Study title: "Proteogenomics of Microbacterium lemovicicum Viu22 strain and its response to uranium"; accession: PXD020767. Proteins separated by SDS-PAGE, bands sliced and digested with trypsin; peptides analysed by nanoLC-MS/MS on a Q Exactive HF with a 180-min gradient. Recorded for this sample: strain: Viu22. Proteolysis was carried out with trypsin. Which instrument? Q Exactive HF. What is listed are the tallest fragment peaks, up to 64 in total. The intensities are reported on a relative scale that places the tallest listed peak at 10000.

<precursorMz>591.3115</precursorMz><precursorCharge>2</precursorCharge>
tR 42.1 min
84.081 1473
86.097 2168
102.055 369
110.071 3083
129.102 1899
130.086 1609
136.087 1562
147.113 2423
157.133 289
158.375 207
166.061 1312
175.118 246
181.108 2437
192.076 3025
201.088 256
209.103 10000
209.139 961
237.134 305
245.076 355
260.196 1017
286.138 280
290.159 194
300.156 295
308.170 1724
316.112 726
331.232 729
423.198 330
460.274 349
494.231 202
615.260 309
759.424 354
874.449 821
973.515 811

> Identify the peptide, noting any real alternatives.
AHVDAIDEALK (99%)

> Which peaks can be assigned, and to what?
imm(K-NH3): 84.081
imm(L/I): 86.097
imm(E): 102.055
imm(H): 110.071
y1-H2O: 129.102
y1-NH3: 130.086
y1: 147.113
a2: 181.108
internal EA: 201.088
b2: 209.103
internal HV-CO: 209.139
internal HV: 237.134
internal DE: 245.076
y2: 260.196
internal VDA: 286.138
b3-H2O: 290.159
internal DAI: 300.156
b3: 308.170
internal DEA: 316.112
y3: 331.232
b4: 423.198
y4: 460.274
b5: 494.231
y7: 759.424
y8: 874.449
y9: 973.515

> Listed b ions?
b2, b3, b4 and b5.